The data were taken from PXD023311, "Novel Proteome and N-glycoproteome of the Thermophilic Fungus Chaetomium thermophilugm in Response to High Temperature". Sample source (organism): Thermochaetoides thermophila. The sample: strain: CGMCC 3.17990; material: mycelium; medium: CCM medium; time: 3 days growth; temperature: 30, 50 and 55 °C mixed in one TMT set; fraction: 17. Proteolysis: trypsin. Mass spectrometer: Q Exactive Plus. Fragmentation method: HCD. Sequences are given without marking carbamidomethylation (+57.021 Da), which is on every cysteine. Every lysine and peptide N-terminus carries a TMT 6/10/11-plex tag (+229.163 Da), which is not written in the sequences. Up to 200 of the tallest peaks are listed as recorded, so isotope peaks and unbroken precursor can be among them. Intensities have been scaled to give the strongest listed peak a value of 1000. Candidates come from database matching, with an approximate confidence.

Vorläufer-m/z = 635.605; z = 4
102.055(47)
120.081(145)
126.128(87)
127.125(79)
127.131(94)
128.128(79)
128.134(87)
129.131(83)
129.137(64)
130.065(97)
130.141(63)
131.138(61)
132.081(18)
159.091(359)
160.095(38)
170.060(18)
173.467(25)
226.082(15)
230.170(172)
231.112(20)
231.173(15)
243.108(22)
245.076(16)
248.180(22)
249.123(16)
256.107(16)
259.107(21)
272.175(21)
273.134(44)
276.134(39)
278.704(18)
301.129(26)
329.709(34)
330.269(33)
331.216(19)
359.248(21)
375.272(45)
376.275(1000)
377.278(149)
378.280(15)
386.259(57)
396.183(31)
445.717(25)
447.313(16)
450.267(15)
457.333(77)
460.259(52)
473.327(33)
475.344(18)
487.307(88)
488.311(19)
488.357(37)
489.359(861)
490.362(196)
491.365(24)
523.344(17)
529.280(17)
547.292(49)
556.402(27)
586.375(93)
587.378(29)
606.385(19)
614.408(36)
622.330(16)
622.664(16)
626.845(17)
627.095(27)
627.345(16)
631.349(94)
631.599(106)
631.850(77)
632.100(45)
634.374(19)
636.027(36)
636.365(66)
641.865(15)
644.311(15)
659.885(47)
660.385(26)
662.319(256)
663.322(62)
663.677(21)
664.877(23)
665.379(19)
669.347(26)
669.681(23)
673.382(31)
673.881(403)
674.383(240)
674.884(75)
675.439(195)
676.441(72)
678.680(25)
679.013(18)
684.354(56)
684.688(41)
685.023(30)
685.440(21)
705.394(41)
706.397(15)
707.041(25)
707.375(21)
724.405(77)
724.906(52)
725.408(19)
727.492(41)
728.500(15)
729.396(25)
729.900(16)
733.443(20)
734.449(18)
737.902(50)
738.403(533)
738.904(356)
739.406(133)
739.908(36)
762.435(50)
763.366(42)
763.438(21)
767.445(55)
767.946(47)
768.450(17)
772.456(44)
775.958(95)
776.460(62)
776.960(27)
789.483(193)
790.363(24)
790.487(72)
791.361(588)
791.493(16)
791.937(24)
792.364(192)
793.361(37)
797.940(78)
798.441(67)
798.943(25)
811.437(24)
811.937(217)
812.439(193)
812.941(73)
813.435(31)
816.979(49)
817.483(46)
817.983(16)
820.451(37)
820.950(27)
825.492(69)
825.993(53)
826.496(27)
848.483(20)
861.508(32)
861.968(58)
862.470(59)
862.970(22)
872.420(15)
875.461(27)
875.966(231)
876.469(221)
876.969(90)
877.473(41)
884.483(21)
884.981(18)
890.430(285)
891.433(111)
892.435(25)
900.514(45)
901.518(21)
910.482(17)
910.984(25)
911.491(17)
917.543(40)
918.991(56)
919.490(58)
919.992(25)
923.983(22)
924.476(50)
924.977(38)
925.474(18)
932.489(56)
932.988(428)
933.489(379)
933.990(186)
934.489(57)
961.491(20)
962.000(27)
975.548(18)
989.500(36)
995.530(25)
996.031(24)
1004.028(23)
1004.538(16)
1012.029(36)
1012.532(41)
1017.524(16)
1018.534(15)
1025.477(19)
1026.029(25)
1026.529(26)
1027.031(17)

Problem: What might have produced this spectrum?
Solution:
1. TESDEVVKEFQNWIK (99%)

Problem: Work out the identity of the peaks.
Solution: 376.275: y1 | 489.359: y2 | 791.361: b5 | 738.403: b9^2+ | 932.988: b12^2+ | 673.881: b8^2+ | 933.489: b12^2+ isotope | 159.091: immonium W | 738.904: b9^2+ isotope | 890.430: b6 | 662.319: b4 | 674.383: b8^2+ isotope | 875.966: b11^2+ | 876.469: b11^2+ isotope | 811.937: b10^2+ | 490.362: y2 isotope | 675.439: y3 | 812.439: b10^2+ isotope | 789.483: y4 | 792.364: b5 isotope | 933.990: b12^2+ 2nd isotope | 230.170: intact tag | 377.278: y1 isotope | 120.081: immonium F | 739.406: b9^2+ 2nd isotope | 891.433: b6 isotope | 631.599: precursor-NH3^4+ isotope | 775.958: y8^2+ | 127.131: tag reporter | 631.349: precursor-NH3^4+ | 586.375: internal VKE | 876.969: b11^2+ 2nd isotope | 487.307: internal KE | 126.128: tag reporter | 128.134: tag reporter | 129.131: tag reporter | 128.128: tag reporter | 127.125: tag reporter | 631.850: precursor-NH3^4+ 2nd isotope | 457.333: internal VK | 674.884: b8^2+ 2nd isotope | 812.941: b10^2+ 2nd isotope | 676.441: y3 isotope | 790.487: y4 isotope | 825.492: y9^2+ | 129.137: tag reporter | 130.141: tag reporter | 663.322: b4 isotope | 776.460: y8^2+ isotope | 131.138: tag reporter | 934.489: b12^2+ 3rd isotope | 767.445: y8-NH3^2+ | 825.993: y9^2+ isotope | 460.259: b2 | 762.435: internal KEFQ | 924.476: b12-NH3^2+ | 547.292: b3 | 816.979: y9-NH3^2+ | 102.055: immonium E | 767.946: y8-NH3^2+ isotope | 817.483: y9-NH3^2+ isotope | 900.514: y5-NH3 | 632.100: precursor-NH3^4+ 3rd isotope | 772.456: y4-NH3 | 273.134: internal NW-CO | 763.366: a5 | 877.473: b11^2+ 3rd isotope | 917.543: y5 | 276.134: internal FQ | 160.095: immonium W isotope | 924.977: b12-NH3^2+ isotope | 793.361: b5 2nd isotope | 739.908: b9^2+ 3rd isotope | 989.500: b7 | 329.709: y3-NH3^2+ | 813.435: b10^2+ 3rd isotope | 587.378: internal VKE isotope | 776.960: y8^2+ 2nd isotope | 556.402: internal VVK | 826.496: y9^2+ 2nd isotope | 1026.529: b13^2+ isotope | 301.129: internal NW | 729.396: b9-H2O^2+ | 1026.029: b13^2+ | 892.435: b6 2nd isotope | 491.365: y2 2nd isotope | 664.877: b8-H2O^2+ | 243.108: internal QN | 923.983: b12-H2O^2+ | 685.440: internal EVVK | 901.518: y5-NH3 isotope | 359.248: y1-NH3 | 763.438: internal KEFQ isotope | 733.443: internal VKEF | 634.374: internal KEF | 488.311: internal KE isotope | 665.379: b8-H2O^2+ isotope | 331.216: b1 | 925.474: b12-NH3^2+ 2nd isotope | 734.449: internal VKEF isotope | 529.280: b3-H2O | 768.450: y8-NH3^2+ 2nd isotope | 1027.031: b13^2+ 2nd isotope | 729.900: b9-H2O^2+ isotope | 245.076: internal DE | 817.983: y9-NH3^2+ 2nd isotope | 791.493: y4 2nd isotope | 378.280: y1 2nd isotope | 644.311: b4-H2O | 231.173: intact tag isotope | 872.420: b6-H2O